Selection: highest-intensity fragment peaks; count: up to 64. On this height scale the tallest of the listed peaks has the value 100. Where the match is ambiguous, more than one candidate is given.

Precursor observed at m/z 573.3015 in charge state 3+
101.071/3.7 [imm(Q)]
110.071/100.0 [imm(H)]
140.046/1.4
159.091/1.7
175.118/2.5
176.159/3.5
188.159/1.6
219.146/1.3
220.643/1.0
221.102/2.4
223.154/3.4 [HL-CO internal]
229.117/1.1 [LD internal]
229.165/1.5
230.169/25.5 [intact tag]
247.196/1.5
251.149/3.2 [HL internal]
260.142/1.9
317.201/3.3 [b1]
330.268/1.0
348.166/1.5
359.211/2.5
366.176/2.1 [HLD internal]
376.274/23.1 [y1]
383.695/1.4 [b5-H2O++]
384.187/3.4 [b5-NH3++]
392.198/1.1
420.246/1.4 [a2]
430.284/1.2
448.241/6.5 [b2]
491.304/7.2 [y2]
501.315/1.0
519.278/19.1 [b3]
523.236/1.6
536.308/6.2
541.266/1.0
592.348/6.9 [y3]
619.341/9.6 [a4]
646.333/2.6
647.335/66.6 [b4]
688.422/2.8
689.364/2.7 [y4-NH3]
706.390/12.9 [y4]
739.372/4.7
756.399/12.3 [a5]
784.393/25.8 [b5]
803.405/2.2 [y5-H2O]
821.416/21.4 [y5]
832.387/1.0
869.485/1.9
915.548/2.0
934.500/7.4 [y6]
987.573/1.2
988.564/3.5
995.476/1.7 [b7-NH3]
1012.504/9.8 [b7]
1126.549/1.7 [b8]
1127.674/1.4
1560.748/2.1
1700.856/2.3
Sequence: [+229.1629]-SMAQHLDNTDK[+229.1629] - 99%
Molecular formula: C66[13C]8H122N18[15N]2O24S
Monoisotopic mass: 1716.8871 Da
Mass error: -2.6 ppm
Share of listed intensity explained: 86%
Bonds covered: 10 of 10
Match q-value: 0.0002
Species: Nematostella vectensis
Precursor neutral mass: 1716.883 Da

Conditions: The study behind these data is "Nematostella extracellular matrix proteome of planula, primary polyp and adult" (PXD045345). Organism of origin: Nematostella vectensis. Sample conditions: material: decellularized mesoglea (extracellular matrix). Protein digestion was performed with trypsin. Instrument of acquisition: Q Exactive.